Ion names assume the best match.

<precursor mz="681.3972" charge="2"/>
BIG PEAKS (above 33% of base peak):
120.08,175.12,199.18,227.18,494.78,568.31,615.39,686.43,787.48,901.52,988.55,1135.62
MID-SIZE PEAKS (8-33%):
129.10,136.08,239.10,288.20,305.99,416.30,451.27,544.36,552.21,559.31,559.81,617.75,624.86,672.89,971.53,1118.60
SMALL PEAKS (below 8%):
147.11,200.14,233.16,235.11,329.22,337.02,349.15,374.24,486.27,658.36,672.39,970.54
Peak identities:
m/z 175.12: y1
m/z 288.20: y2
m/z 416.30: y3
m/z 544.36: y4
m/z 615.39: y5
m/z 686.43: y6
m/z 787.48: y7
m/z 901.52: y8
m/z 451.27: y8(2+)
m/z 988.55: y9
m/z 494.78: y9(2+)
m/z 1135.62: y10
m/z 568.31: y10(2+)
m/z 624.86: y11(2+)
m/z 227.18: b2
m/z 374.24: b3
m/z 970.54: y9-H2O
m/z 971.53: y9-NH3
m/z 486.27: y9-NH3(2+)
m/z 1118.60: y10-NH3
m/z 559.31: y10-H2O(2+)
m/z 559.81: y10-NH3(2+)
m/z 658.36: b6-H2O
m/z 199.18: a2
m/z 672.39: p-H2O(2+)
m/z 672.89: p-NH3(2+)
m/z 235.11: internal FS
m/z 349.15: internal FSN
m/z 120.08: immonium F
Interpretation: LLFSNTAAQKLR
Reliability: 99%
Molecular formula: C61H104N18O17; Theoretical neutral mass: 1360.7827 Da; Share of listed intensity explained: 87%; Bonds covered: 11 of 11; Measured neutral mass: 1360.780 Da; Residues the ladder does not order: none

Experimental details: Organism of origin: Homo sapiens. Cleavage enzyme: trypsin. The spectra were recorded with HCD fragmentation.